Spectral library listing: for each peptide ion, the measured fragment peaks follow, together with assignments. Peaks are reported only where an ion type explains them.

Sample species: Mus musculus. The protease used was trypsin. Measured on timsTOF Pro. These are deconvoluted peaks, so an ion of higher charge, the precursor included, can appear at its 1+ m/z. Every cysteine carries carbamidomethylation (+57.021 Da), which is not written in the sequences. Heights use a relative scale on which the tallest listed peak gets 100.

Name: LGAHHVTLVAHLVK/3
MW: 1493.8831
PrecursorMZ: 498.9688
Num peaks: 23
266.124 15 int GAH
322.186 19 int AHL
359.267 18 y3
403.183 33 int GAHH
421.254 46 int LVAH
488.272 50 a5
496.324 40 y4
516.267 78 b5
567.360 73 y5
615.332 32 b6
666.428 62 y6
698.370 35 b7-H2O
716.383 68 b7
779.514 48 y7
829.467 40 b8
880.563 46 y8
979.627 14 y9
999.569 33 b10
1108.630 24 a11
1116.683 41 y10
1136.628 65 b11
1253.736 23 y11
1381.802 100 y13
ID confidence: confident, 99%

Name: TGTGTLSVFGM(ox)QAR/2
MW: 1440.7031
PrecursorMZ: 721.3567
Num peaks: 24
242.114 6 b3-H2O
299.134 6 b4-H2O
400.183 14 b5-H2O
418.189 6 b5
503.280 9 a6
513.265 38 b6-H2O
521.249 6 y4
531.274 11 b6
578.271 42 y5
583.288 6 y11-NH3++
600.298 12 b7-H2O
618.307 11 b7
661.339 22 y6-CH4SO
699.364 20 b8-H2O
725.338 97 y6
760.407 10 y7-CH4SO
824.406 42 y7
847.438 33 y8-CH4SO
911.438 100 y8
960.521 6 y9-CH4SO
1024.525 33 y9
1125.579 8 y10
1182.590 18 y11
1441.703 82 parent
ID confidence: confident, 99%

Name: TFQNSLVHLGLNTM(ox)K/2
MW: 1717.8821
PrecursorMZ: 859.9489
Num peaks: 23
331.198 1 y3-CH4SO
509.236 2 y4
560.246 1 b5-H2O
561.229 1 b5-NH3
578.259 1 b5
615.343 3 y6-CH4SO
679.343 5 y6
691.340 1 b6
728.424 2 y7-CH4SO
790.409 2 b7
792.426 4 y7
927.469 2 b8
929.487 6 y8
1040.552 3 b9
1141.635 2 y10
1210.654 2 b11
1306.677 2 b12-H2O
1324.699 2 b12
1342.710 1 y12
1453.749 4 y13-NH3
1470.766 8 y13
1617.840 3 y14
1718.885 100 parent
ID confidence: confident, 99%